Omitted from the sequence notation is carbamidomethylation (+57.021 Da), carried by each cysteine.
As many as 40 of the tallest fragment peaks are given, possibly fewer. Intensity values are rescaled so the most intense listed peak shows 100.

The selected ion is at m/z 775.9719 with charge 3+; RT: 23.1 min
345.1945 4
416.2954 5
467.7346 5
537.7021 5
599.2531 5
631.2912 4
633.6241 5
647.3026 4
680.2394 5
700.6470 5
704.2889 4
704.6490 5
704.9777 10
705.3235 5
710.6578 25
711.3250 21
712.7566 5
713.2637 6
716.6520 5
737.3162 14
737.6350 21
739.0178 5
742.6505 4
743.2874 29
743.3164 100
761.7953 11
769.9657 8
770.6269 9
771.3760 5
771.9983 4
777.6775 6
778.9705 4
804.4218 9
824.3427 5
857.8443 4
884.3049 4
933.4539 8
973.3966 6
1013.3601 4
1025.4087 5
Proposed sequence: KDSNELS(ph)DS(ph)AGEEDSADLKR
Assignment confidence: doubtful
Competing matches: KDS(ph)NELS(ph)DSAGEEDSADLKR (doubtful); KDS(ph)NELSDS(ph)AGEEDSADLKR (doubtful)
The fragments leave the site open.
Annotation, assuming the first:
345.1945 4 y6²⁺
416.2954 5 y3
467.7346 5 ?
537.7021 5 ?
599.2531 5 ?
631.2912 4 ?
633.6241 5 ?
647.3026 4 ?
680.2394 5 ?
700.6470 5 ?
704.2889 4 ?
704.6490 5 ?
704.9777 10 ?
705.3235 5 ?
710.6578 25 ?
711.3250 21 ?
712.7566 5 b13-H3PO4²⁺
713.2637 6 b13-H3PO4²⁺ 13C
716.6520 5 ?
737.3162 14 ?
737.6350 21 ?
739.0178 5 ?
742.6505 4 ?
743.2874 29 ?
743.3164 100 parent-H3PO4³⁺
761.7953 11 ?
769.9657 8 parent-H2O³⁺
770.6269 9 ?
771.3760 5 ?
771.9983 4 ?
777.6775 6 ?
778.9705 4 ?
804.4218 9 y7
824.3427 5 ?
857.8443 4 ?
884.3049 4 ?
933.4539 8 y8
973.3966 6 ?
1013.3601 4 ?
1025.4087 5 ?

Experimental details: Source species: Homo sapiens. Protein digestion was performed with trypsin. Data were collected on autoflex.